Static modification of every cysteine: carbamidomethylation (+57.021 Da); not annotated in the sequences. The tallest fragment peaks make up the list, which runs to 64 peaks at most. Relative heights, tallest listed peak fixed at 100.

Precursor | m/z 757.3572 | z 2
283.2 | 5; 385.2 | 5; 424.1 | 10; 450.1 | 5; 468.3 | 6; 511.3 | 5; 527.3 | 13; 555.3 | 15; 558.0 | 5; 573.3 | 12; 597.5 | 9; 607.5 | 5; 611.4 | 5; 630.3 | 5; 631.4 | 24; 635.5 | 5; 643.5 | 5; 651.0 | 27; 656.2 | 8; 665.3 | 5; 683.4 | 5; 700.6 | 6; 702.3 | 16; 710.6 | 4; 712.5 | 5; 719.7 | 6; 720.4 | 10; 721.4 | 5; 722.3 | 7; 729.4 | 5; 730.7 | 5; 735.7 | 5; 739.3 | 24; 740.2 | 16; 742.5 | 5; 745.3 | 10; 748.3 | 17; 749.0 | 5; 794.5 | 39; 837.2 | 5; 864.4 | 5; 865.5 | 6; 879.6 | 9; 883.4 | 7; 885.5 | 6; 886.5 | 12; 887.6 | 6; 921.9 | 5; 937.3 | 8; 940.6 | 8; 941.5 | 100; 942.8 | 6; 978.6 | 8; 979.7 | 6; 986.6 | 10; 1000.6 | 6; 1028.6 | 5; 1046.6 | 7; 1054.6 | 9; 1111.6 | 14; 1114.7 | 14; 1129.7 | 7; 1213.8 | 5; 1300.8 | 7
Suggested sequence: EADSGIFYYQNAK(+8.01)
Confidence: confident, 99%
PTMs: a heavy SILAC label on K13
Molecular formula: C62[13C]6H96N14[15N]2O23
Mass error: +1.5 ppm
Intensity explained: 45%
Cleavages seen: 6 of 12
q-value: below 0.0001
Residues whose order the peaks leave open: E1-S4, Q10-K13
Fragment assignments: y7 = 941.5, y6 = 794.5, y5 = 631.4, parent-18(2+) = 748.3, b7-18 = 702.3, b6-18 = 555.3, y9 = 1111.6, b6 = 573.3, b7 = 720.4, y8 = 1054.6, b9 = 1046.6, b8 = 883.4, y4 = 468.3, b8-18 = 865.5, b9-18 = 1028.6, b4-18 = 385.2, b7 iso1 = 721.4

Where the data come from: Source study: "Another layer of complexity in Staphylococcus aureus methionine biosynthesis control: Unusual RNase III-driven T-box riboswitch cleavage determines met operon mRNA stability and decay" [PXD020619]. organism=Staphylococcus aureus subsp. aureus str. Newman. Digestion: trypsin. Fragmentation: CID. Low-resolution MS/MS; allow 0.5 m/z on fragment masses.